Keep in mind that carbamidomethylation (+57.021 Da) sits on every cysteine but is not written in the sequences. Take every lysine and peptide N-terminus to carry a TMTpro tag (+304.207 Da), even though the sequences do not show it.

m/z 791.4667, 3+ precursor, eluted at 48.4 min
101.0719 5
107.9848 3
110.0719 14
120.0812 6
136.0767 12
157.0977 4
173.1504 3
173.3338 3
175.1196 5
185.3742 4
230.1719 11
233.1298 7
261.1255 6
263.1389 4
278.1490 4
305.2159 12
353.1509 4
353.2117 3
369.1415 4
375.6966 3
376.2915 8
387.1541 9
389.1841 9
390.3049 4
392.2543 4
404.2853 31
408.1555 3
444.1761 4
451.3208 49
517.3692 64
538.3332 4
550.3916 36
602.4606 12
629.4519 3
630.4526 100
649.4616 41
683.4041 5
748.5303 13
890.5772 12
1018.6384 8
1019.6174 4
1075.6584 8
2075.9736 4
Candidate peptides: {"VLIPYQGPSSDYVVVK": "confident"}
Modifications: only the fixed ones
Error: +5.7 ppm
Intensity explained: 81%
Bond coverage: 10 of 15
Organism: Mus musculus
Measured neutral mass: 2371.378 Da
Order not fixed by the main ion series: P4-Y5, P8-Y12
Fragment matches: 451.32 y1, 550.39 y2, 649.46 y3, 748.53 y4, 404.29 b1, 517.37 b2, 630.45 b3, 890.58 b5, 1018.64 b6, 1075.66 b7, 376.29 a1, 602.46 a3, 233.13 int. PY-CO, 261.13 int. PY, 263.14 int. YV, 387.15 int. PSSD, 389.18 int. PYQ, 101.07 immonium Q, 136.08 immonium Y, 305.22 tag ion

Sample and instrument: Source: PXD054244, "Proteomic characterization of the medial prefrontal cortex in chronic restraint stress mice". The sample was obtained from Mus musculus. Experimental condition: material: medial prefrontal cortex. The peptides come from proteins digested with trypsin. Analysis was carried out on Orbitrap Fusion Lumos.